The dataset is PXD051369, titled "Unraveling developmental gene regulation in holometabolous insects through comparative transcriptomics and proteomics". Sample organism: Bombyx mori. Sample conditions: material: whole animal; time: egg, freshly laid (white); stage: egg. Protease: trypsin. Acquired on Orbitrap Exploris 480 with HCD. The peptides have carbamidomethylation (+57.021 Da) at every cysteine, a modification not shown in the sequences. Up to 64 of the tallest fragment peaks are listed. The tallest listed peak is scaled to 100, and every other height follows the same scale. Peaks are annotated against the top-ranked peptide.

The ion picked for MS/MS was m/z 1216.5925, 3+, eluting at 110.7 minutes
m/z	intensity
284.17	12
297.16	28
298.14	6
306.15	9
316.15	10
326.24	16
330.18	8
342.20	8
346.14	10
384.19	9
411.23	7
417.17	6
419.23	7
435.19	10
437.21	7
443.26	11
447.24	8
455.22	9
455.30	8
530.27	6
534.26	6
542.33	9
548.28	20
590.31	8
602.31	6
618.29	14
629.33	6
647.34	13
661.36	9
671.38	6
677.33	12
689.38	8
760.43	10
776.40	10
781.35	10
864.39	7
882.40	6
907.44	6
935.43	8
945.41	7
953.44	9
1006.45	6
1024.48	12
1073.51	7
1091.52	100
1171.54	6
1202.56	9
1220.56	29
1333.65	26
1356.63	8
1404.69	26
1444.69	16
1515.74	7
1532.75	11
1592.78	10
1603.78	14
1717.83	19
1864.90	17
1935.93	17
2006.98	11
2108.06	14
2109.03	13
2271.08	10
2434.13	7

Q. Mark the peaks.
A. y2+ (284.17) | int PAQ (297.16) | int SFA (306.15) | int VES (316.15) | b3+ (326.24) | int LVE (342.20) | int PAQS (384.19) | int ALEP (411.23) | int ESFA (435.19) | y3+ (447.24) | y4+ (548.28) | int PAQSAY (618.29) | b6-H2O+ (671.38) | y5+ (677.33) | b6+ (689.38) | b7+ (760.43) | y6+ (776.40) | y7+ (907.44) | y9-H2O+ (1073.51) | y9+ (1091.52) | y10-H2O+ (1202.56) | y10+ (1220.56) | y11+ (1333.65) | y12+ (1404.69) | y26++ (1444.69) | y13+ (1532.75) | y14+ (1603.78) | y15+ (1717.83) | y16+ (1864.90) | y17+ (1935.93) | y18+ (2006.98) | y20+ (2271.08) | y21+ (2434.13)

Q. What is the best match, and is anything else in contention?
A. ILVESFAPAQSAYYTAAFNAQALEPSMVETYHK (prob. 99%)

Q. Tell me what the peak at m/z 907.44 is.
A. m/z 907.44 is due to y7+, that is, the last 7 residues (MVETYHK), charge 1+.

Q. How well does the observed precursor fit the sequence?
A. The calculated value is m/z 1216.5957, and the resulting error is -2.7 ppm.

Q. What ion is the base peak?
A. m/z 1091.52: y9+, the last 9 residues (PSMVETYHK), charge 1+.